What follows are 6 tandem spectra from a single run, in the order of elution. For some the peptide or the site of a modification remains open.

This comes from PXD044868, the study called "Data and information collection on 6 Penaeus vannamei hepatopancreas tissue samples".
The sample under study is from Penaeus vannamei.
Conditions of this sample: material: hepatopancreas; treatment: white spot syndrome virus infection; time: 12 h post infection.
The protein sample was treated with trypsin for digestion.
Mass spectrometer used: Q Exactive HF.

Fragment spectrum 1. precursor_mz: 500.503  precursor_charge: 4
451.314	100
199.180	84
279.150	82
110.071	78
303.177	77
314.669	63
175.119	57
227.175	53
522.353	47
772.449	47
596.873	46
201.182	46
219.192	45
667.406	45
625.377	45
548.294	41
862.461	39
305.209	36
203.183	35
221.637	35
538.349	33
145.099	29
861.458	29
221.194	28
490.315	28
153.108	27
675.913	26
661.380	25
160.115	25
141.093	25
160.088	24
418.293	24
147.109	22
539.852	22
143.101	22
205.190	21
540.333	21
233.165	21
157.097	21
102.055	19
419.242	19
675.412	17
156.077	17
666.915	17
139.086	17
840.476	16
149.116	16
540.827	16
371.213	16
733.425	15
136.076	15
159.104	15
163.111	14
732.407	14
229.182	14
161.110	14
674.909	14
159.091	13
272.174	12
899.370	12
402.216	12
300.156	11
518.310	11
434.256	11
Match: (+304.21)-HDALVFIDNHDN(+0.98)QR
Certainty: 0.85
Other candidates: (+304.21)-HDALVFIDN(+0.98)HDNQR (0.10)
The doubt is over which residue is modified.
Formula: C79[13C]7H131N26[15N]O28
Precursor neutral mass: 1997.983 Da
Annotated peaks (best match):
- b2++, 279.150
- immonium H, 110.071
- y2, 303.177
- b3++, 314.669
- y1, 175.119
- whole tag, 305.209
- b1++, 221.637
- b5, 840.476
- b4++, 371.213
- y7, 899.370
- internal DAL, 300.156

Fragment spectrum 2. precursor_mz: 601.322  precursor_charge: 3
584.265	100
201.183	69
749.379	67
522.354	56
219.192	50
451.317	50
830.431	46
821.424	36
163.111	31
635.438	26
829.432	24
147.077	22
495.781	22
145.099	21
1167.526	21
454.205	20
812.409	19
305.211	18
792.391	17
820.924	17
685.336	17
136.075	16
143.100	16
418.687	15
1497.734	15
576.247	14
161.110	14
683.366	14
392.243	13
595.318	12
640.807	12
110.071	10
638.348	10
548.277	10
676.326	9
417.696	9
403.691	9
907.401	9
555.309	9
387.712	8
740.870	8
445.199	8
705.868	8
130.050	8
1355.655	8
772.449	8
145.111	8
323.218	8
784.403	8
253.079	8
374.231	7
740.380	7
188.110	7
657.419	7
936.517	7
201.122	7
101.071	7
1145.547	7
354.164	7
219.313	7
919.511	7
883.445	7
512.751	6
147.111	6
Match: (+304.21)-SYQEAFDIAK(+304.21) with a sodium ion in place of a proton (+21.982 Da) (unlocalised)
Certainty: 0.90
Other candidates: none close
Protein match: 14-3-3 protein zeta (C7M84_000361, A0A423TWV0)
Precursor neutral mass: 1800.944 Da
Annotated peaks:
- y2, 522.354
- y1, 451.317
- y3, 635.438
- y6++, 495.781
- b7, 1167.526
- b4, 812.409
- whole tag, 305.211
- immonium Y, 136.075
- b3, 683.366
- b1, 392.243
- p-H2O+++, 595.318
- b2, 555.309
- y9++, 705.868
- y4, 772.449
- immonium Q, 101.071
- y5, 919.511
- b5, 883.445

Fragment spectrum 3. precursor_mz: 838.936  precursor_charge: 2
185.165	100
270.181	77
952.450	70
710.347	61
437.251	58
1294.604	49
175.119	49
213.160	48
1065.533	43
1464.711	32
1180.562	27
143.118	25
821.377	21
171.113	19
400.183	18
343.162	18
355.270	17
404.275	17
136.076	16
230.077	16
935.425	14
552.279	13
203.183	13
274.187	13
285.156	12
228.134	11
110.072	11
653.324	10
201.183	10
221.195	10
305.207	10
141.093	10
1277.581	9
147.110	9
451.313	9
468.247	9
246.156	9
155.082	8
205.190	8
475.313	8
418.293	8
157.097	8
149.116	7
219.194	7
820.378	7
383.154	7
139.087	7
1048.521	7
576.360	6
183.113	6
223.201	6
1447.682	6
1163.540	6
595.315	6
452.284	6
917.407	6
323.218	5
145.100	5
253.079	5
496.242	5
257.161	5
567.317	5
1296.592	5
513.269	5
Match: LVGLNDLNQGTDYVR
Certainty: 0.99
Other candidates: none close
Formula: C72H117N21O25
Precursor neutral mass: 1675.857 Da
Annotated peaks:
- a2, 185.165
- b3, 270.181
- y8, 952.450
- y6, 710.347
- y3, 437.251
- y11, 1294.604
- y1, 175.119
- b2, 213.160
- y9, 1065.533
- y13, 1464.711
- y10, 1180.562
- internal GL-CO, 143.118
- y7-NH3, 821.377
- internal GL, 171.113
- internal GLND, 400.183
- internal LND, 343.162
- immonium Y, 136.076
- internal ND, 230.077
- y8-NH3, 935.425
- y4, 552.279
- y2, 274.187
- internal GLN, 285.156
- internal LN, 228.134
- y5, 653.324
- y11-NH3, 1277.581
- internal VG, 157.097
- y13-NH3, 1447.682
- y10-NH3, 1163.540
- b6-NH3, 595.315
- y2-NH3, 257.161

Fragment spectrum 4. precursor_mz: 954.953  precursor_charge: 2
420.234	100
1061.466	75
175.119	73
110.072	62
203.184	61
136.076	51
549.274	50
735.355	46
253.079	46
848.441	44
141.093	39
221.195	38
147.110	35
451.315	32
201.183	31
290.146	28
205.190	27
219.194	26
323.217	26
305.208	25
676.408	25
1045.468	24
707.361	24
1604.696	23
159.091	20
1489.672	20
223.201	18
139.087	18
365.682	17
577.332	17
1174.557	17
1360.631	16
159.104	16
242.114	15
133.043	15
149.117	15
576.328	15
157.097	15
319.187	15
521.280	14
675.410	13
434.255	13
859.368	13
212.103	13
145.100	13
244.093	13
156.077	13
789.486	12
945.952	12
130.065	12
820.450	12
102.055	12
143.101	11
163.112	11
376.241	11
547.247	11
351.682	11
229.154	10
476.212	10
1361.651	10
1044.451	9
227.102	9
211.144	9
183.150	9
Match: (+304.21)-DEWLP(+15.99)SWQAGEDR
Certainty: 0.45
Other candidates: (+304.21)-DEWLPSW(+15.99)QAGEDR (0.30)
The doubt is over which residue is modified.
Precursor neutral mass: 1907.891 Da
Annotated peaks (best match):
- b1, 420.234
- y9, 1061.466
- y1, 175.119
- b2, 549.274
- b3, 735.355
- b4, 848.441
- y2, 290.146
- a3, 707.361
- immonium W, 159.091
- y12, 1489.672
- y10, 1174.557
- y11, 1360.631
- a2, 521.280
- p-H2O++, 945.952
- a4, 820.450
- immonium E, 102.055
- y5, 547.247
- y4, 476.212
- y9-NH3, 1044.451

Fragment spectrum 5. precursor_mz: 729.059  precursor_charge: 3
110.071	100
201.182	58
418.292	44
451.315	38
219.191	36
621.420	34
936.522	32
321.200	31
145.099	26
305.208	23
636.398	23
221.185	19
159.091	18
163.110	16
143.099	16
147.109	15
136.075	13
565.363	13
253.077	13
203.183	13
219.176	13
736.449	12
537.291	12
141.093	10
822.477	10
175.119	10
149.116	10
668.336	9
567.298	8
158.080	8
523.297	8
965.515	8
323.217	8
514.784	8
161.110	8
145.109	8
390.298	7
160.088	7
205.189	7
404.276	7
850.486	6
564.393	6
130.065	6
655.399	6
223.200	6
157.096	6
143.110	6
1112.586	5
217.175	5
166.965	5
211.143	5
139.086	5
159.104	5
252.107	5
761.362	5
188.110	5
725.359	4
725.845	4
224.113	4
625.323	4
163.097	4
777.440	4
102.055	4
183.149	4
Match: (+304.21)-IFAWNHFDNN(+0.98)GIK(+304.21)
Certainty: 0.99
Other candidates: none close
Formula: C88[13C]14H149N25[15N]2O26
Protein match: Hemocyanin (A0A088MK65)
Precursor neutral mass: 2184.155 Da
Annotated peaks:
- immonium H, 110.071
- b1, 418.292
- y1, 451.315
- y3, 621.420
- b5, 936.522
- whole tag, 305.208
- b3, 636.398
- immonium W, 159.091
- b2, 565.363
- y4, 736.449
- b6++, 537.291
- b4, 822.477
- b8++, 668.336
- y6, 965.515
- a1, 390.298
- y5, 850.486
- y2, 564.393
- y7, 1112.586
- internal NH, 252.107
- b9++, 725.359
- internal NH-CO, 224.113
- y8++, 625.323

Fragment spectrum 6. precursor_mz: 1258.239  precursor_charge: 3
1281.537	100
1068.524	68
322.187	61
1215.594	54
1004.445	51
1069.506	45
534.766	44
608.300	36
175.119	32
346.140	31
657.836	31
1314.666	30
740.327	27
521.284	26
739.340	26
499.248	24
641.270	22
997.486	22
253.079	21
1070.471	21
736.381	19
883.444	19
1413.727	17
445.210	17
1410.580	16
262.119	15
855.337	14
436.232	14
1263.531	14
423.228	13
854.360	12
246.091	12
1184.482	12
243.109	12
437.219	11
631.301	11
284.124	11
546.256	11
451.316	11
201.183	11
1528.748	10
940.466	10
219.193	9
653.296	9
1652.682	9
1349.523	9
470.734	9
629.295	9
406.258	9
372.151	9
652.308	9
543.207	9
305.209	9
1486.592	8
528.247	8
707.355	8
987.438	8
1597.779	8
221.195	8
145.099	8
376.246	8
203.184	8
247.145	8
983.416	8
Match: (+304.21)-TDTNFGGAFVVDSIMNFNQEPNSQ(+0.98)DSSENFR
Certainty: 0.40
Other candidates: (+304.21)-TDTNFGGAFVVDSIMNFNQEPNSQDSSEN(+0.98)FR (0.35); (+304.21)-TDTNFGGAFVVDSIMNFNQEPN(+0.98)SQDSSENFR (0.15)
The doubt is over which residue is modified.
Protein match: Peptidase M28 domain-containing protein (C7M84_012066, A0A423SZU1)
Precursor neutral mass: 3771.695 Da
Annotated peaks (best match):
- y11, 1281.537
- b8, 1068.524
- y2, 322.187
- b9, 1215.594
- y1, 175.119
- b10, 1314.666
- b2, 521.284
- y6, 739.340
- y11++, 641.270
- b7, 997.486
- y18-H2O++, 1070.471
- b4, 736.381
- b5, 883.444
- b11, 1413.727
- y12, 1410.580
- internal NF, 262.119
- y3, 436.232
- y11-H2O, 1263.531
- y7, 854.360
- internal MN, 246.091
- y10, 1184.482
- internal NQ, 243.109
- b12, 1528.748
- b6, 940.466
- y14, 1652.682
- b1, 406.258
- internal NQE, 372.151
- y5, 652.308
- internal PNSQ(+0.98)D, 543.207
- b13-H2O, 1597.779
- internal FV, 247.145
- y8, 983.416